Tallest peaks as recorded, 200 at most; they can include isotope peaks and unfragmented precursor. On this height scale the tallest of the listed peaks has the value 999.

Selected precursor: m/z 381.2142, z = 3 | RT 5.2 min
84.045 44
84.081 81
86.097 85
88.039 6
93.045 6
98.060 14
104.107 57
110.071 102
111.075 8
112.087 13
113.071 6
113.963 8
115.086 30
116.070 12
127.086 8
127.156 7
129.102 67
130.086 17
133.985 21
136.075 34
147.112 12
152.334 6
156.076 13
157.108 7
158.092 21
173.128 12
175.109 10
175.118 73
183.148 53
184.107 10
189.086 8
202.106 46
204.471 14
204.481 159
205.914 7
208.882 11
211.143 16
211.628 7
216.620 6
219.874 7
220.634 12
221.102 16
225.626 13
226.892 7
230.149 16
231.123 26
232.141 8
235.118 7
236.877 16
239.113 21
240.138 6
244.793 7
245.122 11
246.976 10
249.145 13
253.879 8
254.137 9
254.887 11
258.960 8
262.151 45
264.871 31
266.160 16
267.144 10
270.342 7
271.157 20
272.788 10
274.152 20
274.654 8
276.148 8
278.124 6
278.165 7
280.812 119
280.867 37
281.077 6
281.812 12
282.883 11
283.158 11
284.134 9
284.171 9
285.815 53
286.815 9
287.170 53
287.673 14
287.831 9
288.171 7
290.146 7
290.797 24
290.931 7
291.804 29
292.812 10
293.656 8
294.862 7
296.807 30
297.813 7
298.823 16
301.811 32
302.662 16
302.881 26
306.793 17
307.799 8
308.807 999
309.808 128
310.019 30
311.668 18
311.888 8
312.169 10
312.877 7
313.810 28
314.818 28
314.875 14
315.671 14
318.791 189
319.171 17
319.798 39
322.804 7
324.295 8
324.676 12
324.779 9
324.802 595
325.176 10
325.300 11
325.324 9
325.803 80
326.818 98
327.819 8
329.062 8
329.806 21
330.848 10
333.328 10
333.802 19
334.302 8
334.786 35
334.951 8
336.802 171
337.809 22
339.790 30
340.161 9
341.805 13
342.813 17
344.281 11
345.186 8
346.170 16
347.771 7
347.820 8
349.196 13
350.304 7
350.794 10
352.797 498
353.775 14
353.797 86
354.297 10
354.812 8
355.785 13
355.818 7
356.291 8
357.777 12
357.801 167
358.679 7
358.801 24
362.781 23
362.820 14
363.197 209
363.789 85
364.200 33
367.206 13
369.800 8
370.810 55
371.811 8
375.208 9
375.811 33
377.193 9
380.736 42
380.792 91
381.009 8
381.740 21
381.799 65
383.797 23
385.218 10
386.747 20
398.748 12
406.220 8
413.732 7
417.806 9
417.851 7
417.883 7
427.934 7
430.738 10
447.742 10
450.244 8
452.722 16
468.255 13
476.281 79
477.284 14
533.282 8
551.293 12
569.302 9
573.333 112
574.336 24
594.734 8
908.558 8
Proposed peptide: TKHTTPITSR - very strong
PTMs: none
Chemical formula: C48H84N16O16
Theoretical neutral mass: 1140.6251 Da
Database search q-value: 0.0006
Protein: Nucleoside diphosphate-linked moiety X motif 6 (Nudt6, Q8CH40)
Position in protein: 254-263
Species: Mus musculus
Observed mass: 1140.621 Da
Order taken from the database: T1-K2
Peak labels:
y_3: 363.197
y_5: 573.333
immonium H: 110.071
immonium L/I: 86.097
immonium K-NH3: 84.081
y_4: 476.281
y_1: 175.118
y_5²⁺: 287.170
y_2: 262.151
y_3+i: 364.200
y_5+i: 574.336
y_1-NH3: 158.092
b_2: 230.149
y_3-NH3: 346.170
y_4+i: 477.284
y_5²⁺+i: 287.673
immonium R-NH3: 112.087
b_4-H2O²⁺: 225.626
b_3: 367.206
b_3-H2O: 349.196
b_4: 468.255
b_6-H2O²⁺: 324.676
b_5-H2O: 551.293
y_2-NH3: 245.122
y_8-H2O²⁺: 447.742
b_3²⁺: 184.107
parent-H2O³⁺: 375.208
b_5: 569.302
immonium H+i: 111.075
b_4-H2O: 450.244
y_3-H2O: 345.186
b_5-H2O²⁺: 276.148
y_5-H2O²⁺: 278.165
y_1-H2O: 157.108

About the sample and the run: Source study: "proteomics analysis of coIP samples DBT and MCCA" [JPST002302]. Taxon: Mus musculus. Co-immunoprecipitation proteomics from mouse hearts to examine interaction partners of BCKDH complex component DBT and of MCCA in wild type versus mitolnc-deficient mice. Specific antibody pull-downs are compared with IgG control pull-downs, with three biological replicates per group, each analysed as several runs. Peptides were produced with trypsin as the protease. Acquired on Q Exactive with HCD.